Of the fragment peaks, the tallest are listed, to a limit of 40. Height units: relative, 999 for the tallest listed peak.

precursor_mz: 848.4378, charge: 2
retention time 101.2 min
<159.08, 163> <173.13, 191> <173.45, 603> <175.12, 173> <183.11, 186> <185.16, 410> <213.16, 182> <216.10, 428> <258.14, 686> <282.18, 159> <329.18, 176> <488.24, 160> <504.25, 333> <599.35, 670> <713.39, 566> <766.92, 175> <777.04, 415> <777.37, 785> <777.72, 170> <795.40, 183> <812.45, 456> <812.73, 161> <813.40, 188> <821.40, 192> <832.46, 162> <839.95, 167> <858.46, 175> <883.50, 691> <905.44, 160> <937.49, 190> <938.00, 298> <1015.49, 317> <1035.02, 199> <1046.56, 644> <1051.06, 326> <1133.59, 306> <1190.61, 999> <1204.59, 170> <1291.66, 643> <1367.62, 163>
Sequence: TGVFTGSYAVNPLNGAK 99%
PTMs: none
Theoretical neutral mass: 1694.8628 Da
Share of listed intensity explained: 45%
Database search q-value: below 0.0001
Species: [Clostridium] asparagiforme
Neutral mass: 1694.861 Da
Residues the ladder does not order: T1-G2, P12-K17
Annotated peaks: 159.08 is b2, 258.14 is b3, 488.24 is b5-H2O, 599.35 is y6, 713.39 is y7, 812.45 is y8, 883.50 is y9, 1046.56 is y10, 1133.59 is y11, 1190.61 is y12, 1291.66 is y13

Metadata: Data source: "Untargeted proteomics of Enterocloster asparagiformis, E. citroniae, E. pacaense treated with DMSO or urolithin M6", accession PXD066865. The sample: material: cell lysate; treatment: vehicle (DMSO); time: 4 h. Digestion was done with trypsin. Acquisition was done on Orbitrap Fusion.